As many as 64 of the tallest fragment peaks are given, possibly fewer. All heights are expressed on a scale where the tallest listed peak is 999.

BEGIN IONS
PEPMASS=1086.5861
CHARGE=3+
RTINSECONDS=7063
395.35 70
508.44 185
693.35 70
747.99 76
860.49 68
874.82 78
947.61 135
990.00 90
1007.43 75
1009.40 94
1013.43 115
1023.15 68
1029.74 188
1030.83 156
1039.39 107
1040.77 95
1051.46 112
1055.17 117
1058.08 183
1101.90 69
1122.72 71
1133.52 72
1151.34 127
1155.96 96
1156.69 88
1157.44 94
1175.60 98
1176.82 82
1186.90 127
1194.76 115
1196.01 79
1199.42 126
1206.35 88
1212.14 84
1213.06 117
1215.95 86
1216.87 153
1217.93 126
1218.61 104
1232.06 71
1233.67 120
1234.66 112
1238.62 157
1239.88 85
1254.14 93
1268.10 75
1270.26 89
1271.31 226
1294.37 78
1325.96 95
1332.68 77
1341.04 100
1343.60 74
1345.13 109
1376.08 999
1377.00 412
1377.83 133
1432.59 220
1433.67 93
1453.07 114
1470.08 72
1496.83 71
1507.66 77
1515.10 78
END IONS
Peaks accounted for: {"y10": 1029.74, "y20++": 1013.43, "y27++": 1376.08, "y28++": 1432.59, "b3": 395.35, "b4": 508.44, "b8": 947.61, "b11": 1233.67, "y12-NH3": 1239.88, "y13-H2O": 1325.96, "y10 isotope": 1030.83, "b11 isotope": 1234.66}
Sequence: (+42.01)-SHQLPDVQASQPDVTVGLSQVGVTGVEKLVK (low)

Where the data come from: Origin (species): Haloferax volcanii. Conditions of this sample: material: cytoplasmic extract, nickel affinity eluate; extract: His6-tag co-affinity isolation, tryptic digest. Proteolysis was carried out with trypsin. The mass spectrometer used was LTQ Orbitrap Velos, with CID as the fragmentation method. Fragment m/z values are accurate only to about 0.5.